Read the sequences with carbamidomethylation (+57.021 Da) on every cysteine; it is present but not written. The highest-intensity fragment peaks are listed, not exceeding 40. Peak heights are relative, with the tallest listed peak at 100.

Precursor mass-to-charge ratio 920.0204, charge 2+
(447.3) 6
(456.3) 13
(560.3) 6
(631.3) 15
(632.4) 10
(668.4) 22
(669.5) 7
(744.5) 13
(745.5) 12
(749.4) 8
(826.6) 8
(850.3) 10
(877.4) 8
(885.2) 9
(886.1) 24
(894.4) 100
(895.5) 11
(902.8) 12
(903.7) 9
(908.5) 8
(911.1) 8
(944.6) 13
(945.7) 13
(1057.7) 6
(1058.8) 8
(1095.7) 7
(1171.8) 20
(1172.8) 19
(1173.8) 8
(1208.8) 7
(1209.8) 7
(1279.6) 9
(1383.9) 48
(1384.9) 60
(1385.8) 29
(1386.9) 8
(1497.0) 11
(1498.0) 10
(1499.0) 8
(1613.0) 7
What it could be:
1) KVDLPDNLSIIALTNGR (0.99)
Modified residues: none
Elemental formula: C80H139N23O26
Mass error: +0.0 ppm
Backbone bonds with an ion: 9 of 16
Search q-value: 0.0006
Protein: VWFD domain-containing protein (A0A516EZ61)
Protein positions: 213-229
Observed mass: 1838.026 Da
Residues the ladder does not order: K1-D3, P5-D6, S9-I10, T14-R17
Annotation:
(447.3) 6 <y4>
(456.3) 13 <b4>
(560.3) 6 <y5>
(631.3) 15 <y6>
(632.4) 10 <?>
(668.4) 22 <b6>
(669.5) 7 <b6 isotope>
(744.5) 13 <y7>
(745.5) 12 <?>
(749.4) 8 <?>
(826.6) 8 <?>
(850.3) 10 <?>
(877.4) 8 <?>
(885.2) 9 <?>
(886.1) 24 <?>
(894.4) 100 <?>
(895.5) 11 <?>
(902.8) 12 <?>
(903.7) 9 <?>
(908.5) 8 <?>
(911.1) 8 <parent-H2O++>
(944.6) 13 <y9>
(945.7) 13 <?>
(1057.7) 6 <y10>
(1058.8) 8 <?>
(1095.7) 7 <b10>
(1171.8) 20 <y11>
(1172.8) 19 <y11 isotope>
(1173.8) 8 <?>
(1208.8) 7 <b11>
(1209.8) 7 <b11 isotope>
(1279.6) 9 <?>
(1383.9) 48 <y13>
(1384.9) 60 <?>
(1385.8) 29 <?>
(1386.9) 8 <?>
(1497.0) 11 <y14>
(1498.0) 10 <y14 isotope>
(1499.0) 8 <?>
(1613.0) 7 <?>

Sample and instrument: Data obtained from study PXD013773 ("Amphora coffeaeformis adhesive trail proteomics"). The sample is from Amphora coffeiformis. Sample details: material: adhesive trail material. Digestion: trypsin. Fragmentation method: CID. Expect fragment mass errors of up to 0.5 m/z.